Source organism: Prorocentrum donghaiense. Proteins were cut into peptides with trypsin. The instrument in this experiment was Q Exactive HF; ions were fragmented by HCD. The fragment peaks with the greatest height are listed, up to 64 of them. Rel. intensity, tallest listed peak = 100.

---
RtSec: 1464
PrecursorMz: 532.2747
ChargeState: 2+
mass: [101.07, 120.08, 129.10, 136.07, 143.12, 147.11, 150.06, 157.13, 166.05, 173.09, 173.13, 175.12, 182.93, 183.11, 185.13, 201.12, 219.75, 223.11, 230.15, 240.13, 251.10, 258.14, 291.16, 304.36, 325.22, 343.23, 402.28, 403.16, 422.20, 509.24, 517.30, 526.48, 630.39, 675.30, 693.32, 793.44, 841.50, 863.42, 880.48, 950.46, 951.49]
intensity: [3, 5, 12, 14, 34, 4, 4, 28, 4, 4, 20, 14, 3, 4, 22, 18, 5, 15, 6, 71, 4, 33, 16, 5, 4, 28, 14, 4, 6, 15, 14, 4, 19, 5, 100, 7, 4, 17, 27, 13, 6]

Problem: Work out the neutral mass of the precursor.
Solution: A neutral mass of 1062.535 Da follows from (m/z − 1.00728) × 2.

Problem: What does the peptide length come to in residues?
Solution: Residue count: 11.

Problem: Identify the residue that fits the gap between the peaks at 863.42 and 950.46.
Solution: The spacing comes out at 87.04. That corresponds to serine (S), residue mass 87.03.

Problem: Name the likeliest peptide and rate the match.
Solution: LSGIPSSMGSK
Confidence in the match: 99%
Alternatives: n/a

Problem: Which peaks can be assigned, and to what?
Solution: 693.32 y7, 240.13 b3-H2O, 258.14 b3, 173.13 a2, 201.12 b2, 863.42 y9, 291.16 y3, 509.24 y5, 950.46 y10, 129.10 y1-H2O, 230.15 a3, 422.20 y4, 675.30 y7-H2O, 403.16 internal PSSM, 183.11 b2-H2O, 147.11 y1